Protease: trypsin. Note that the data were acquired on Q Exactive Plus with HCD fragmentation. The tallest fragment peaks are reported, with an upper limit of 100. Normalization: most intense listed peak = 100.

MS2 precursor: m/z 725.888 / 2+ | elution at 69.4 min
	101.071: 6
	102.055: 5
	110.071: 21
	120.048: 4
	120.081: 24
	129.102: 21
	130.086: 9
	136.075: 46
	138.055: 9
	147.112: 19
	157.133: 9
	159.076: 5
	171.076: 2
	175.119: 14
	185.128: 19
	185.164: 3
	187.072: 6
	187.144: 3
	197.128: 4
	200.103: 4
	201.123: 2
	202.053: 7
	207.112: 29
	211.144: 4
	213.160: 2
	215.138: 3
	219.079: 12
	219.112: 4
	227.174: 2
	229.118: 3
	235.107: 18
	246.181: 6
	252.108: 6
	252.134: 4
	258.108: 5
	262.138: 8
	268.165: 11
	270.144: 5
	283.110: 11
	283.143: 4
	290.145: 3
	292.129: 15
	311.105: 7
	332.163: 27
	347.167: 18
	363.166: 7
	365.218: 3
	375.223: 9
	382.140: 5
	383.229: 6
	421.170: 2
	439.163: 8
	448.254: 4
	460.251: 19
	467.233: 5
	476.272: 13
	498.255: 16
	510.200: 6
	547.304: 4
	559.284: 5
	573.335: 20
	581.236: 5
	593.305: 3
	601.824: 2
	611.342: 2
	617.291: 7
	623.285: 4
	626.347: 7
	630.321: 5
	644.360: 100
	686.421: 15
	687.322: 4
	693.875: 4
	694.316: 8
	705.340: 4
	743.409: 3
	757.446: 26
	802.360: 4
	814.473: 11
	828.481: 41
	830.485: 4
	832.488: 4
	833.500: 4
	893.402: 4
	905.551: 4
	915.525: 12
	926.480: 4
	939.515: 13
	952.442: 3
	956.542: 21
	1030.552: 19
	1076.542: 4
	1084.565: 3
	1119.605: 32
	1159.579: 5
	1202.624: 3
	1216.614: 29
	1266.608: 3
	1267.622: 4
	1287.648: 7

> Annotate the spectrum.
mz,ion
147.11,y1
262.14,y2
375.22,y3
476.27,y4
547.30,y5
644.36,y6
757.45,y7
828.48,y8
956.54,y9
1119.61,y10
185.13,b2
332.16,b3
623.29,b5
694.32,b6
1076.54,b10
129.10,y1-H2O
130.09,y1-NH3
626.35,y6-H2O
939.52,y9-NH3
268.17,b3-CH4SO
559.28,b5-CH4SO
630.32,b6-CH4SO
743.41,b7-CH4SO
157.13,a2
187.14,internal TL-CO
197.13,internal TL-H2O
200.10,internal QA
201.12,internal LD-CO
211.14,internal LP
215.14,internal TL
219.08,internal AM[Oxidation]
229.12,internal LD
252.13,internal PAT-H2O
270.14,internal PAT
283.11,internal M[Oxidation]Y-CO
292.13,internal YQ
311.11,internal M[Oxidation]Y
363.17,internal YQA
382.14,internal AM[Oxidation]Y
383.23,internal LPAT
439.16,internal M[Oxidation]YQ
498.26,internal PATLD
510.20,internal AM[Oxidation]YQ
101.07,immonium Q
136.08,immonium Y

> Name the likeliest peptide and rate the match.
IAM[Oxidation]YQALPATLDK
How sure: firm

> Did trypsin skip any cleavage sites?
None present.

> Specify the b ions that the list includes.
b2, b3, b5, b6 and b10.

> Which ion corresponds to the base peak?
For m/z 644.360, the assignment is y6: the last 6 residues (PATLDK), charge 1+.

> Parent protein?
DNA polymerase III subunit gamma/tau (dnaX, Q9KT51), residues 292 to 304.